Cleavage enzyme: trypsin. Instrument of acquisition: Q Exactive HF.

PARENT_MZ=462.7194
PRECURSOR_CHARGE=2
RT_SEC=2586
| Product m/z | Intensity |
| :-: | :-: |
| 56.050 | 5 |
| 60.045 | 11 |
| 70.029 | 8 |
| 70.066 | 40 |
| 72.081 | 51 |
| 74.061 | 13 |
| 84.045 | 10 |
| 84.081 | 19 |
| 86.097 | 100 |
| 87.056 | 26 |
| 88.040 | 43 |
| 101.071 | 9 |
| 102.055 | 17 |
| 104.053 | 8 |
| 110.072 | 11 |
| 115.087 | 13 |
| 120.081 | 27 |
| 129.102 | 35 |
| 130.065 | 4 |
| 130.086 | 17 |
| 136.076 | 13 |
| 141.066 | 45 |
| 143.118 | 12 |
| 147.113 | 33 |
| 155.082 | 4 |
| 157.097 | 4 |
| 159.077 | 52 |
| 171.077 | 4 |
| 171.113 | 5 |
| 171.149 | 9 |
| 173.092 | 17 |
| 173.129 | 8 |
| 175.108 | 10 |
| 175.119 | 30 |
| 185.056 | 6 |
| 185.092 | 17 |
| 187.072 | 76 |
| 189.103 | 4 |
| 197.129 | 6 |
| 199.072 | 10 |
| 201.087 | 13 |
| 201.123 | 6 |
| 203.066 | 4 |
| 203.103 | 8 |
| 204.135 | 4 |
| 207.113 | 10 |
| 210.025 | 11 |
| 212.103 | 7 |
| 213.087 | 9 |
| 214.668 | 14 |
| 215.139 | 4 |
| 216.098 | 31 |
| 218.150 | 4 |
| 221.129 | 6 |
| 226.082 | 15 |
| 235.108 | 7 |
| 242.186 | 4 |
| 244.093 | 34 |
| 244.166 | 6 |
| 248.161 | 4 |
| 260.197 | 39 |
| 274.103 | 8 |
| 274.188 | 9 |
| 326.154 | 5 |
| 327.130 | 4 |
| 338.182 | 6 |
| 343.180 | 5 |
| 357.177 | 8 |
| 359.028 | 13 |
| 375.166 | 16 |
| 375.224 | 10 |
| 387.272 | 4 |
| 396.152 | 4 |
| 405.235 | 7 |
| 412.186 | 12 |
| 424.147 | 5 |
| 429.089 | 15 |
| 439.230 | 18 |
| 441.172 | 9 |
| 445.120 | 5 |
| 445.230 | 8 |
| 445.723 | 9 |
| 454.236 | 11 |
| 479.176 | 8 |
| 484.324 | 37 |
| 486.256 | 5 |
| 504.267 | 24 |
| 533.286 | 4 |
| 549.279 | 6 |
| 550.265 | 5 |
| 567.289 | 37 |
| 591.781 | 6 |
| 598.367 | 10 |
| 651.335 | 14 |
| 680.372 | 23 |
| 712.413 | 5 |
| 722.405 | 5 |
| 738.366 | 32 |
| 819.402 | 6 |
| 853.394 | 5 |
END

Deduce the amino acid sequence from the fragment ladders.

The neutral mass of the precursor (m/z 462.7194, 2+) is 923.424 Da.

Reading the y ions from the C-terminus, with water plus a proton (19.018) as the start:
y1 147.113: +128.095 = K
y2 260.197: +113.084 = L/I
y3 375.224: +115.027 = D
y4 504.267: +129.043 = E
y5 651.335: +147.068 = F
y6 738.366: +87.031 = S
y7 853.394: +115.028 = D
Interval from the last y ion to the full peptide (MH+): 71.04 = A

Take a proton (1.007) as the start and read the b series from the N-terminus:
b ion 187.072: +186.065 = a gap that could be W, or A + D, or E + G
b ion 274.103: +87.031 = S

So the match is ADSFEDIK, and its mass works out to 923.424 Da. Telling L from I takes more than these masses.

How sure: confident, 99%
Peak assignments: immonium S 60.045, immonium E-H2O 84.045, immonium K-NH3 84.081, immonium L/I 86.097, immonium D 88.040, immonium E 102.055, immonium F 120.081, y1-H2O 129.102, y1-NH3 130.086, y1 147.113, a2 159.077, b2 187.072, y2-H2O 242.186, y2 260.197, b3 274.103, y3 375.224, internal DSFE 479.176, y4-H2O 486.256, y4 504.267, y5 651.335, y6 738.366, y7 853.394